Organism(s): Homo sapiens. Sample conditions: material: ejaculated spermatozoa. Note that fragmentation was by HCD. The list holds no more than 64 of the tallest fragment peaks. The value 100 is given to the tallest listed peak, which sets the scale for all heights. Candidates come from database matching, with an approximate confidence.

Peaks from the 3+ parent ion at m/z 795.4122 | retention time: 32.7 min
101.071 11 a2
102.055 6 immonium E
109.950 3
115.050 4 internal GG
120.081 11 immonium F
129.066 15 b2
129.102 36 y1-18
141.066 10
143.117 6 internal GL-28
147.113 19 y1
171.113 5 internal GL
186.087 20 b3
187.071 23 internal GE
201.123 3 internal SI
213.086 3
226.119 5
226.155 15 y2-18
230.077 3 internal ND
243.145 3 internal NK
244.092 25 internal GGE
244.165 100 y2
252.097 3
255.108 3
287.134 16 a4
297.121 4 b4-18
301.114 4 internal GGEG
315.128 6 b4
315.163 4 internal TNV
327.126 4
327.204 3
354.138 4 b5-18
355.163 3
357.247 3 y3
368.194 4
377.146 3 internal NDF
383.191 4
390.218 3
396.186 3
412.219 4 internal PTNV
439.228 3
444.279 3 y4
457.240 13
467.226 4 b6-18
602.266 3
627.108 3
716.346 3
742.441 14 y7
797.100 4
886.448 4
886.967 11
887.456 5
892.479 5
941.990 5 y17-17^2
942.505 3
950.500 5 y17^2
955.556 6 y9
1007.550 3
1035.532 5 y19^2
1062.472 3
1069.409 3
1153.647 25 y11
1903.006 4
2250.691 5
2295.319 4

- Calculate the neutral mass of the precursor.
  2383.215 Da, calculated as (m/z − 1.00728) × 3.

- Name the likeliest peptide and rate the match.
  - AGGEGLQNDFNKPTNVLNASIPK (confident, 99%)

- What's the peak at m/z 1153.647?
  m/z 1153.647 represents y11, namely the last 11 residues (PTNVLNASIPK), charge 1+.